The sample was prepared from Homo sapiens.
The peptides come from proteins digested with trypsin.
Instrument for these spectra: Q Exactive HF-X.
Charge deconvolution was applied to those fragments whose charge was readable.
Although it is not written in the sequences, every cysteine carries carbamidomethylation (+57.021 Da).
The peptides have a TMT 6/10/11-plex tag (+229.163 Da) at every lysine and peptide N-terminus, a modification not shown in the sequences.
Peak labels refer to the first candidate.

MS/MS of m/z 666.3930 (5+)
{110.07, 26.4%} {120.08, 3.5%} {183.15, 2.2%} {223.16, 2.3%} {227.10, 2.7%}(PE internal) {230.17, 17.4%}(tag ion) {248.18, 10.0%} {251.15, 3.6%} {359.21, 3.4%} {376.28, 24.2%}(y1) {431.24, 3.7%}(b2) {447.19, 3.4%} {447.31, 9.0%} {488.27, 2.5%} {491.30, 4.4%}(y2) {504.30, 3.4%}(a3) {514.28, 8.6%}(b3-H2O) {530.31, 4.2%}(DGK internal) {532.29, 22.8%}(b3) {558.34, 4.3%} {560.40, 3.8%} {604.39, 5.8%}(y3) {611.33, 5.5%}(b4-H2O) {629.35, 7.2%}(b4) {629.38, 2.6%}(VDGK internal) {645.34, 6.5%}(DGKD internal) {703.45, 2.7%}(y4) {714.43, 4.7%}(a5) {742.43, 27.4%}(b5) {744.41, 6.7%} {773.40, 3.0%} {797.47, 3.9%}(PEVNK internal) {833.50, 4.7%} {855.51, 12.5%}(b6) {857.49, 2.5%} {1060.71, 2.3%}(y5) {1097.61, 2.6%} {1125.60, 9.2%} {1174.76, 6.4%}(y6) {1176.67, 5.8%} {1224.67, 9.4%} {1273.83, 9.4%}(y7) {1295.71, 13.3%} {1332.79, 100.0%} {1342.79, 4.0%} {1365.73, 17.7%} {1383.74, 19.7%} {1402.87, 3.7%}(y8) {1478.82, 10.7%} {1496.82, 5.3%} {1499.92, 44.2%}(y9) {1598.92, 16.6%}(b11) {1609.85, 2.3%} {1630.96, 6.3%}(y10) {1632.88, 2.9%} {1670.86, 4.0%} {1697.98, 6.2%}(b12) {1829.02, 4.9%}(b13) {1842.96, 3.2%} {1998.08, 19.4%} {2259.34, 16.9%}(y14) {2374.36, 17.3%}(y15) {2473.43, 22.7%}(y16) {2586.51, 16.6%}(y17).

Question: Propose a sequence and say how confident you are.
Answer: SNTPILVDGKDVMPEVNKVLDK
Conf.: confident